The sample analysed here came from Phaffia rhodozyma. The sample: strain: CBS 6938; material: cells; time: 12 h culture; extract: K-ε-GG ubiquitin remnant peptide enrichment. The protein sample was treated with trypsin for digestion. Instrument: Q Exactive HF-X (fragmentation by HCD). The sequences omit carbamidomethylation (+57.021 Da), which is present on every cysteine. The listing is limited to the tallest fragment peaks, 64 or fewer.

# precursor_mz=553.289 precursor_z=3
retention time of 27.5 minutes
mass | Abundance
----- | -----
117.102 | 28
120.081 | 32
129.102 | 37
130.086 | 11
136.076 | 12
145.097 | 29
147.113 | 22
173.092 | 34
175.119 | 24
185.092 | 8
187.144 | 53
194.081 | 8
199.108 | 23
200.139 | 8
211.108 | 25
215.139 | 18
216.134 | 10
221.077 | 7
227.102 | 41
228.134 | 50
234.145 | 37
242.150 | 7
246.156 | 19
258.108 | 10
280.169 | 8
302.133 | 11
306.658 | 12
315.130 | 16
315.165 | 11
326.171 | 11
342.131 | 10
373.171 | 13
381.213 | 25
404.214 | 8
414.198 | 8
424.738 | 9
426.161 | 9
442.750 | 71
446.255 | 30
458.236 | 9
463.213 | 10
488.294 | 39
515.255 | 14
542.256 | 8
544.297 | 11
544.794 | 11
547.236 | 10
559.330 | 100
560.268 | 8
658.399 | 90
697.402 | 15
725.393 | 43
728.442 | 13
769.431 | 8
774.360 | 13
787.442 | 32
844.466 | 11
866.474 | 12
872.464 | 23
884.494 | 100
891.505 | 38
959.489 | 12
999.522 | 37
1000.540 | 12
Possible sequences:
* VQSSTGVDPEVAK[+114.0429]AR [99%]
Chemical formula: C68H116N22O26 | Monoisotopic mass: 1656.8431 Da | From protein: arginine--tRNA ligase (A0A0F7SHG0) | Protein's organism: Phaffia rhodozyma | Measured neutral mass: 1656.845 Da
Fragment ions:
y1 +R 175.12
y2 +A 246.16
y3 +K[+114.0429] 488.29
y4 +A 559.33
y4^2 280.17
y5 +V 658.40
y6 +E 787.44
y7 +P 884.49
y7^2 442.75
y8 +D 999.52
b2 +VQ 228.13
b3 +S 315.17
b6 +STG 560.27
b8 +VD 774.36
y6-H2O 769.43
b2-NH3 211.11
b6-H2O 542.26
a2 200.14
internal PE-CO 199.11
internal PE 227.10
internal PEV 326.17
internal DPE 342.13
internal TGVD 373.17